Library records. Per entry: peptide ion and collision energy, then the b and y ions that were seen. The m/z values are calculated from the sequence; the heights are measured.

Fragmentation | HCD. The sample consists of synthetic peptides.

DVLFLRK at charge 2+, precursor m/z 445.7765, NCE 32
147.113	3	y1
215.103	44	b2
282.187	4	y4(2+)
303.214	4	y2
328.187	7	b3
338.729	24	y5(2+)
388.263	3	y6(2+)
416.298	25	y3
563.366	77	y4
676.450	100	y5

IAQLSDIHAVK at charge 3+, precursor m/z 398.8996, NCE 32
147.113	70	y1
185.128	61	b2
227.642	20	y4(2+)
246.181	32	y2
284.184	27	y5(2+)
313.187	26	b3
317.218	62	y3
341.698	12	y6(2+)
385.214	44	y7(2+)
426.271	1	b4
441.756	11	y8(2+)
454.277	84	y4
541.304	2	y10(2+)
567.361	57	y5
628.330	2	b6
682.388	31	y6
769.420	100	y7
882.504	54	y8

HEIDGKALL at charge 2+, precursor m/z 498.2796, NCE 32
132.102	9	y1
245.186	34	y2
267.109	100	b2
340.672	9	b6(2+)
376.190	69	b7(2+)
380.193	26	b3
432.732	54	b8(2+)
444.318	2	y4
495.220	30	b4
501.340	9	y5
552.241	18	b5
616.366	14	y6
680.336	39	b6
729.451	20	y7
751.373	31	b7
858.493	11	y8
864.457	6	b8

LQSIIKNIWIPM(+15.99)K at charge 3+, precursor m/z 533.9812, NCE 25
147.113	1	y1
242.150	29	b2
329.182	3	b3
391.201	31	y3
504.285	7	y4
523.297	5	y8(2+)
548.829	1	b9(2+)
579.839	7	y9(2+)
636.381	6	y10(2+)
679.897	100	y11(2+)
690.364	10	y5
743.926	13	y12(2+)
797.488	3	b7
803.448	1	y6
910.572	3	b8
917.491	4	y7
1096.651	1	b9

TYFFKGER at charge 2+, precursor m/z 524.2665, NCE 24
175.119	8	y1
265.118	55	b2
304.162	1	y2
318.677	2	y5(2+)
361.183	22	y3
392.211	100	y6(2+)
412.187	20	b3
473.743	28	y7(2+)
489.278	21	y4
559.255	3	b4
636.346	36	y5
783.415	60	y6
873.414	3	b7
946.478	1	y7

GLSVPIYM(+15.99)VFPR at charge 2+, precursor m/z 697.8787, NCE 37
171.113	100	b2
175.119	10	y1
258.145	97	b3
272.172	34	y2
414.707	3	y6(2+)
419.240	21	y3
518.309	24	y4
519.776	24	y8(2+)
665.344	14	y5
828.407	52	y6
941.491	14	y7
1038.544	79	y8

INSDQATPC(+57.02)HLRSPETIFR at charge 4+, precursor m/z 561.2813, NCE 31
175.119	4	y1
228.134	13	b2
315.166	2	b3
419.235	2	y10(3+)
503.277	3	y8(2+)
504.930	18	y12(3+)
536.319	3	y4
538.612	6	y13(3+)
558.252	2	b5
559.819	6	y9(2+)
604.977	3	y15(3+)
628.349	9	y10(2+)
643.320	4	y16(3+)
672.330	11	y17(3+)
708.364	7	y11(2+)
710.345	9	y18(3+)
756.891	100	y12(2+)
762.414	3	y6
807.414	35	y13(2+)
842.933	41	y14(2+)
849.446	2	y7
906.962	10	y15(2+)
964.476	8	y16(2+)
1007.992	1	y17(2+)

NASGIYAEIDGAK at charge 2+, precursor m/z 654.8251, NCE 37
147.113	21	y1
186.087	98	b2
218.150	9	y2
273.119	12	b3
275.171	80	y3
330.141	21	b4
390.198	60	y4
433.716	1	y8(2+)
443.225	5	b5
503.282	48	y5
606.288	1	b6
632.325	39	y6
703.362	62	y7
866.425	100	y8
979.509	10	y9
1036.531	27	y10
1123.563	33	y11
1194.600	1	y12